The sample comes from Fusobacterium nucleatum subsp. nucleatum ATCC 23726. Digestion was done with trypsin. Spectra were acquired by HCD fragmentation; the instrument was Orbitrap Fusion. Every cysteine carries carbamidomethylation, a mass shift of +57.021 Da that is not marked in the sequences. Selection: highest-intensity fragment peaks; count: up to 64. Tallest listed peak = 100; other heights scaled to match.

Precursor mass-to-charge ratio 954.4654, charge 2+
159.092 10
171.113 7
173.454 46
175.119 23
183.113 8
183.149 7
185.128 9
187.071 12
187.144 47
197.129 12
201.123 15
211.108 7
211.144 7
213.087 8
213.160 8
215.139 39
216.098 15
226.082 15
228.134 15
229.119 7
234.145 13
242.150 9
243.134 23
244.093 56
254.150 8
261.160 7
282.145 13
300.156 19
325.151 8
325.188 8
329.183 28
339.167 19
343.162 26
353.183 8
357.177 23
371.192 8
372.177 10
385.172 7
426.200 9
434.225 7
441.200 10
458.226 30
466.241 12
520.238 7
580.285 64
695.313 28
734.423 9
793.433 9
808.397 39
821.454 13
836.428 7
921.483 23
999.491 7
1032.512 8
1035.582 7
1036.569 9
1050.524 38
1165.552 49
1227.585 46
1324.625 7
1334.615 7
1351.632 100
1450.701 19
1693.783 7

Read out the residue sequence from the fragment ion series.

Charge 2+ and m/z 954.4654 put the neutral mass of the precursor at 1906.916 Da.

y ladder (C-terminus first), start = water + proton (19.018):
y1 175.119: +156.101 = R
y? 466.241: +291.122 = maybe Q + Y; order not shown
y? 580.285: +114.044 = N
y? 695.313: +115.028 = D
y? 808.397: +113.084 = L/I
y? 921.483: +113.086 = L/I
y? 1050.524: +129.041 = E
y? 1165.552: +115.028 = D
y? 1351.632: +186.080 = W
y? 1450.701: +99.069 = V
y? 1693.783: +243.082 = maybe D + Q, or E + N, or G + W; order not shown
MH+ exceeds the last y ion by 214.14, corresponding to maybe L/I + T; order not shown

b-ion series, N-terminus onward, starting at 1.007 (a proton):
b2 215.139: +214.132 = maybe L/I + T; order not shown
b3 329.183: +114.044 = N
b4 458.226: +129.043 = E

That gives (214.132 Da)NEVWDELLDN(291.122 Da)R; these steps do not settle the rest. I and L are not distinguished.

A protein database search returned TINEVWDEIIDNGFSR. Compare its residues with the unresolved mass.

- TI: calculated 214.132, observed 214.132
- GFS: calculated 291.122, observed 291.122
Its calculated mass is 1906.906 Da, and the precursor gives 1906.916.

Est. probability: 99%
What each peak is:
159.092  immonium W
175.119  y1
187.144  a2
197.129  b2-H2O
201.123  internal EV-CO
211.108  internal EV-H2O
215.139  b2
216.098  internal NE-CO
226.082  internal NE-H2O
228.134  internal IN
229.119  internal EV
244.093  internal NE
325.151  internal NEV-H2O
329.183  b3
339.167  internal INE-H2O
343.162  internal NEV
357.177  internal INE
441.200  b4-NH3
458.226  b4
466.241  y4
580.285  y5
695.313  y6
808.397  y7
921.483  y8
1032.512  y9-H2O
1050.524  y9
1165.552  y10
1334.615  y11-NH3
1351.632  y11
1450.701  y12
1693.783  y14
Likely co-fragmented peptide: LEEYFPMYALFQSDR [z=2] - b2 243.134, b3 372.177, y7 836.428, y8 999.491, y10 1227.585